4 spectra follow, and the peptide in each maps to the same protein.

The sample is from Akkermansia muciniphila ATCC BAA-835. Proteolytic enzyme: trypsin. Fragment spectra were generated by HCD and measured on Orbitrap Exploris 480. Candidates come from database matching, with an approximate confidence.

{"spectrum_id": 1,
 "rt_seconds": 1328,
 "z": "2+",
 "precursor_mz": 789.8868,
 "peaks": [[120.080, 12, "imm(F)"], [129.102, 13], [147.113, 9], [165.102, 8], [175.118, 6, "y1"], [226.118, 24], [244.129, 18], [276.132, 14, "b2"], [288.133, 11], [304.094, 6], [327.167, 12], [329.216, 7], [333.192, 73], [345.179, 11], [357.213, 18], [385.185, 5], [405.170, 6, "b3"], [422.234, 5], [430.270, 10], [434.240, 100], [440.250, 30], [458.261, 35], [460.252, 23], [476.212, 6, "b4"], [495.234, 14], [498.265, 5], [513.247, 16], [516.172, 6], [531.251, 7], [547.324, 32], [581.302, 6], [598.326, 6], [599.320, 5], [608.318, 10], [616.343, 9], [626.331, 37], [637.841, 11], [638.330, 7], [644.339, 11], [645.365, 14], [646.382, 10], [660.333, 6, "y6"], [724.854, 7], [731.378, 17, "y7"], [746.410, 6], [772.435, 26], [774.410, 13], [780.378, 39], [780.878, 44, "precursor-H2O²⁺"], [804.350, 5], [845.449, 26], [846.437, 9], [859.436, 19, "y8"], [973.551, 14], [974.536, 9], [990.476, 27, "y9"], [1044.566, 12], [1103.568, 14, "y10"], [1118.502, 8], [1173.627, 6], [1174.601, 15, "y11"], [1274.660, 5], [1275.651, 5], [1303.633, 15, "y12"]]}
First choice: FQEALMQAQQTAGR (high)

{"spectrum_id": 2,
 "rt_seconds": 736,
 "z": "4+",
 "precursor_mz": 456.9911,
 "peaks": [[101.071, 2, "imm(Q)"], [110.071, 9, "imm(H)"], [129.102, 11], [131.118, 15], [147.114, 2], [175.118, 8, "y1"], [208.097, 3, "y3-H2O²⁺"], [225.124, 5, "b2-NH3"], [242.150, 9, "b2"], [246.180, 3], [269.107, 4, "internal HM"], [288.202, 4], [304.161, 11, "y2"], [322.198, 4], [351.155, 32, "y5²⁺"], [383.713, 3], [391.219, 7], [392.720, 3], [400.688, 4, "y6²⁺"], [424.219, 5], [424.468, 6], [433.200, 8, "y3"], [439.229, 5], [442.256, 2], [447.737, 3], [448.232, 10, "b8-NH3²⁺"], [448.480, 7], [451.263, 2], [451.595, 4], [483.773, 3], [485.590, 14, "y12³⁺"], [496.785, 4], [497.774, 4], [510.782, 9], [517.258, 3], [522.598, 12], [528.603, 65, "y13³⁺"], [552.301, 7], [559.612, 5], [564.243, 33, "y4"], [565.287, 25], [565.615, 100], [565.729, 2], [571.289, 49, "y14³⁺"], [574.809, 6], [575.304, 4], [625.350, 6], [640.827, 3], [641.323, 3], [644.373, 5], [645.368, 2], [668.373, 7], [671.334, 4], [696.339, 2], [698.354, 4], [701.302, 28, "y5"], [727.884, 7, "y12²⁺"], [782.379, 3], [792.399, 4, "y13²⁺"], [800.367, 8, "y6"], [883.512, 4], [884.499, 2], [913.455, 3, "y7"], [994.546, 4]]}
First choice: LQEGERAKLVHMEER (high)

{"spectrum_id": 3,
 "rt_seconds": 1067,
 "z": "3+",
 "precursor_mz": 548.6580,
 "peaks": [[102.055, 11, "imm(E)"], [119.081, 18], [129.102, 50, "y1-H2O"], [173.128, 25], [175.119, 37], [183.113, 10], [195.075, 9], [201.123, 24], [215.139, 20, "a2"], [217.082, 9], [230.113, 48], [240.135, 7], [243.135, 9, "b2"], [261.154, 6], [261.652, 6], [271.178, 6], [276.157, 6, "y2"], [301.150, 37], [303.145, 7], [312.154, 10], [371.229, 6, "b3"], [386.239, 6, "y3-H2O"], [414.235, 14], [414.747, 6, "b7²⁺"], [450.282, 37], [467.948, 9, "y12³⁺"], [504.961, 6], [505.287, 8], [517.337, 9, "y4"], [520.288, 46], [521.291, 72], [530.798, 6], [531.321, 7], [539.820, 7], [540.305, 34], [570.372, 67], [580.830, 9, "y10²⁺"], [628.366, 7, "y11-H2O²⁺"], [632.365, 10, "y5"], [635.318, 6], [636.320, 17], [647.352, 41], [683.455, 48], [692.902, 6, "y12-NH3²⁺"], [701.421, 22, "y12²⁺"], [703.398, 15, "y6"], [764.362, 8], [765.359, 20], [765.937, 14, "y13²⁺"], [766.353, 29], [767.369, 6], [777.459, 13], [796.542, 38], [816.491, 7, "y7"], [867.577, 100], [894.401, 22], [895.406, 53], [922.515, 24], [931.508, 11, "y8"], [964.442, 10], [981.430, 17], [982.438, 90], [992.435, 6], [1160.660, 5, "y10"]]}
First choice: LEKITKDLADLKEK (high)
Probable co-eluting peptide: TQAILPLRGK/2 at m/z 548.84, with 230.113 b2, 301.150 b3, 414.235 b4, 570.372 y5, 683.455 y6, 796.542 y7, 867.577 y8

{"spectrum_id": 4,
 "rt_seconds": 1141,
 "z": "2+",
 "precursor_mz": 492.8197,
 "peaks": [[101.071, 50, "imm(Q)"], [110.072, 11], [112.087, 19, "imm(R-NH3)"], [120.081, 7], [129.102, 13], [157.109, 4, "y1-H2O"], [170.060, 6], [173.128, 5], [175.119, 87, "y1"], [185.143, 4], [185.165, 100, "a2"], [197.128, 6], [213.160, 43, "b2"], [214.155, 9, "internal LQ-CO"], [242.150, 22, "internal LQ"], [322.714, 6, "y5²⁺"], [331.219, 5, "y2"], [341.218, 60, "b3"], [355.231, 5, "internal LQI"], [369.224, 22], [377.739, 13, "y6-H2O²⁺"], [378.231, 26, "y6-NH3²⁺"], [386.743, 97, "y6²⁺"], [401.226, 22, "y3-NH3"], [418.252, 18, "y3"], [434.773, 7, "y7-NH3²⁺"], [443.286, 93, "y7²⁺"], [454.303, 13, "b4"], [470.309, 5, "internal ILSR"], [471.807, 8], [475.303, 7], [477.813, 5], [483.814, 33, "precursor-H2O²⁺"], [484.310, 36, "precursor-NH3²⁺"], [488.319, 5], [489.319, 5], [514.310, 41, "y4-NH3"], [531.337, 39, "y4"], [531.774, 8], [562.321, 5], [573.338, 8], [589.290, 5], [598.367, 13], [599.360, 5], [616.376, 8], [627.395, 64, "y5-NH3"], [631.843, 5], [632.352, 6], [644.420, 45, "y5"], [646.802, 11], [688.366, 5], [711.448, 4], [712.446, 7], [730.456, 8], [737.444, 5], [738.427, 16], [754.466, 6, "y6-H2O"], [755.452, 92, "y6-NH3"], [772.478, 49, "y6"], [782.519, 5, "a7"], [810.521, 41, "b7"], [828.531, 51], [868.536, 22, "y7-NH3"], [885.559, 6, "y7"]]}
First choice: VLQILSRR (high)

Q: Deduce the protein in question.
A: Chaperone protein ClpB (clpB, B2UQD4).

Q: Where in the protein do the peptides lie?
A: FQEALMQAQQTAGR (9-22), VLQILSRR (189-196), LEKITKDLADLKEK (440-453), LQEGERAKLVHMEER (554-568).

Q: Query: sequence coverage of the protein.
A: The coverage comes to 51 of 860 residues, or 6%.